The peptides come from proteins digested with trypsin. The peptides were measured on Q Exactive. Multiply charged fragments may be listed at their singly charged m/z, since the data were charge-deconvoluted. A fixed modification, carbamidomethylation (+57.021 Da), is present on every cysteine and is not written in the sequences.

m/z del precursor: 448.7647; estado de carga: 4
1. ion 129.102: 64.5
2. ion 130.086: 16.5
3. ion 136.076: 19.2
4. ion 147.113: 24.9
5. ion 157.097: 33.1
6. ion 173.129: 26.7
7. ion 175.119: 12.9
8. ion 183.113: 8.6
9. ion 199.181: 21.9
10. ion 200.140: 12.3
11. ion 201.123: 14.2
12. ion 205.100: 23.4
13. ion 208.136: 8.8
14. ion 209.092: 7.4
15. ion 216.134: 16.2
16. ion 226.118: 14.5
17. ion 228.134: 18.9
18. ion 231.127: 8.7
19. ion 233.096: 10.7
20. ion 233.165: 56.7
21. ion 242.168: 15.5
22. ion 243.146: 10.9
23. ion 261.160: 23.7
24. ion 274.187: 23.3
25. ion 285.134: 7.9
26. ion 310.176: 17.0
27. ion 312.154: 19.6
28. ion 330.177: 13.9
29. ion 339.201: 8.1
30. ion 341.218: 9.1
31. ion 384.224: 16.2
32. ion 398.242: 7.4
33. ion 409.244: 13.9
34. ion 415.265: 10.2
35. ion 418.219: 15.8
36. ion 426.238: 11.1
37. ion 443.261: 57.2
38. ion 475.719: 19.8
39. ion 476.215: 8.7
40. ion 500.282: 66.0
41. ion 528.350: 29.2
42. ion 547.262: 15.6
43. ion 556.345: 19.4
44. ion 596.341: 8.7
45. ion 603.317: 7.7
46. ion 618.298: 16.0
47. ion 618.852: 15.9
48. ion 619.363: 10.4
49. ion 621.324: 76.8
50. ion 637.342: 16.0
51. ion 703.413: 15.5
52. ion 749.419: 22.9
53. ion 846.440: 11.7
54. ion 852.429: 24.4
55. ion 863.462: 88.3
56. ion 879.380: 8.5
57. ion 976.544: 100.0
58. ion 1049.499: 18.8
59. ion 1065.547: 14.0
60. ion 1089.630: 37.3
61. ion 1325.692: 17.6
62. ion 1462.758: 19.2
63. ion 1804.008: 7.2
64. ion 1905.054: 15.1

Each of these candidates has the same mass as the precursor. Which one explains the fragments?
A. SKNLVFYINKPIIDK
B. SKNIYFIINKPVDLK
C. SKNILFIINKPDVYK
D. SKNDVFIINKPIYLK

C, sequence SKNILFIINKPDVYK.

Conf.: secure
Assigned peaks: 129.10 = y(1)-18 | 130.09 = y(1)-17 | 136.08 = immonium Y | 147.11 = y(1) | 200.14 = internal NI-28 | 216.13 = b(2) | 228.13 = internal NI | 233.17 = internal LF-28 | 243.15 = internal KN | 261.16 = internal LF | 310.18 = y(2) | 312.15 = internal PDV | 330.18 = b(3) | 341.22 = internal NIL | 409.24 = y(3) | 415.27 = a(4) | 426.24 = b(4)-17 | 443.26 = b(4) | 528.35 = a(5) | 556.35 = b(5) | 603.32 = y(5)-18 | 618.85 = y(10)(2+) | 621.32 = y(5) | 703.41 = b(6) | 749.42 = y(6) | 846.44 = y(7)-17 | 863.46 = y(7) | 976.54 = y(8) | 1089.63 = y(9)